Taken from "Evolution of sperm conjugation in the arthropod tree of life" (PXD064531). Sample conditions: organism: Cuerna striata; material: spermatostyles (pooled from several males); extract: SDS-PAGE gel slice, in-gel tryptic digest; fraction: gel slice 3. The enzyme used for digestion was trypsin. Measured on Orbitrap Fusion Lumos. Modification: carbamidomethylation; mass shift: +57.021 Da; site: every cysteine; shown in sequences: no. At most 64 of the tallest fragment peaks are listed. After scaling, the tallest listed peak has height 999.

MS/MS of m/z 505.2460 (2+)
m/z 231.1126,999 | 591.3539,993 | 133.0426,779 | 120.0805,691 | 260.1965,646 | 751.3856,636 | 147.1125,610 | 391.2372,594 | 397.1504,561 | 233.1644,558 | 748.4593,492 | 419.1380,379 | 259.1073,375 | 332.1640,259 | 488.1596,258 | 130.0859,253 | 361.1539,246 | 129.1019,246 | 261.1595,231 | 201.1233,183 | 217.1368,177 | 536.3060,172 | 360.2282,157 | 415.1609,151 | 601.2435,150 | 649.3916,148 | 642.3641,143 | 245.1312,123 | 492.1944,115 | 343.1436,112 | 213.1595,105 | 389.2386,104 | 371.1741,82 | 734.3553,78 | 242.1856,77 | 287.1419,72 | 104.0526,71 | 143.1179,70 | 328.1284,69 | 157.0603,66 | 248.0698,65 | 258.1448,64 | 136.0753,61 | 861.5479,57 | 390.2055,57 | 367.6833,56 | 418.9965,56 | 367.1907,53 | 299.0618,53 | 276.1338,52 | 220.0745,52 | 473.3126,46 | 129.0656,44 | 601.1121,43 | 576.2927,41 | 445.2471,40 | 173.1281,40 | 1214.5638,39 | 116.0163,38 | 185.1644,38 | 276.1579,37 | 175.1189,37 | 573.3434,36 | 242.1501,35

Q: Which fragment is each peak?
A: y1 147.1125, y2 260.1965, y3 391.2372, y5 591.3539, y6 751.3856, b2 259.1073, b3 419.1380, y1-18 129.1019, y1-17 130.0859, y2-18 242.1856, y5-18 573.3434, y6-17 734.3553, y6-18^2 367.1907, y6-17^2 367.6833, b4-18 488.1596, b5-18 601.2435, a2 231.1126, int SL-28 173.1281, int SL 201.1233, int LM-28 217.1368, int CS-28 220.0745, int LM 245.1312, int CS 248.0698, int SLM 332.1640, int CSL-18 343.1436, int CSL 361.1539, int SLML 445.2471, int CSLM 492.1944, M immonium 104.0526, F immonium 120.0805, C(cam) immonium 133.0426

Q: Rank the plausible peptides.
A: [-17.0265]-QFCSLMLK
Estimated probability: 0.99
Not ruled out: none close
Likely interfering peptide: FIVLFLEK/2 at m/z 504.81, with b2 261.1595, b3 360.2282, y3 389.2386, b4 473.3126, y4 536.3060, y5 649.3916, y6 748.4593, y7 861.5479